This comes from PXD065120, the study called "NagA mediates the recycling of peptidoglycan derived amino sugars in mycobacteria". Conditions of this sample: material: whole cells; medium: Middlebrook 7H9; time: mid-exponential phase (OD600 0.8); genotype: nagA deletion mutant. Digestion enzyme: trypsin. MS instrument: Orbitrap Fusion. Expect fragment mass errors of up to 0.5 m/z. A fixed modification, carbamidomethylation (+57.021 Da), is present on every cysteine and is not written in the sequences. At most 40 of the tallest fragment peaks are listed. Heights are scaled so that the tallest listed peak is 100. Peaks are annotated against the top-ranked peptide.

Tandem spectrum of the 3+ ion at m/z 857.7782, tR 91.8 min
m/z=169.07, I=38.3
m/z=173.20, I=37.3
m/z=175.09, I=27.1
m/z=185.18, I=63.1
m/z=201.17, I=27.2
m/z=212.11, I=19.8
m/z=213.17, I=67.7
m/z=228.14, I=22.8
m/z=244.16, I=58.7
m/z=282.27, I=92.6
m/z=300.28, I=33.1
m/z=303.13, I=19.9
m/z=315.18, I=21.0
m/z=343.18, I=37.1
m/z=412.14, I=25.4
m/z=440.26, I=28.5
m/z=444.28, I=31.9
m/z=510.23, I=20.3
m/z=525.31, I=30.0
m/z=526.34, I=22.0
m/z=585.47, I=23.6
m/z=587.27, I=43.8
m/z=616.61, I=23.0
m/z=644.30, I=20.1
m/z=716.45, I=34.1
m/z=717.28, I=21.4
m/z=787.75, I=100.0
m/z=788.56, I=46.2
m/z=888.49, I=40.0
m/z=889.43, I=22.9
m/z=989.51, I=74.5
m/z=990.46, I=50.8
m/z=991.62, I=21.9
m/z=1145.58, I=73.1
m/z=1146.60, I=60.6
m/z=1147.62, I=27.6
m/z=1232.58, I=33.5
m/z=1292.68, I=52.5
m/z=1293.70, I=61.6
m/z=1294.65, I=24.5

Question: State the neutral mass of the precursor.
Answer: The m/z less the proton mass (1.00728), all multiplied by 3, is 2570.313 Da.

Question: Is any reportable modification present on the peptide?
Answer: The answer is no.

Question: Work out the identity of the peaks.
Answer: 787.75: y14^2, 989.51: y8, 1145.58: y10, 213.17: b2, 185.18: a2, 1146.60: y10 M+1, 1292.68: y11, 990.46: y8 M+1, 587.27: y4, 888.49: y7, 716.45: y5, 300.28: b3, 525.31: y14^3, 440.26: y3, 175.09: y1, 889.43: y7 M+1, 510.23: b5-NH3, 303.13: y2

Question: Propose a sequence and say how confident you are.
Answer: LVSLNEVGGEPALFGVTTAEFHQR (prob. 99%)

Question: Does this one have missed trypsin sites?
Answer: None were missed.

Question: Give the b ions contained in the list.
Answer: b2 and b3.

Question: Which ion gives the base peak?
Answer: The ion y14^2 gives the peak at m/z 787.75; it corresponds to the last 14 residues (PALFGVTTAEFHQR), charge 2+.

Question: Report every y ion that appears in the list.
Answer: y1, y2, y3, y4, y5, y7, y8, y10, y11 and y14.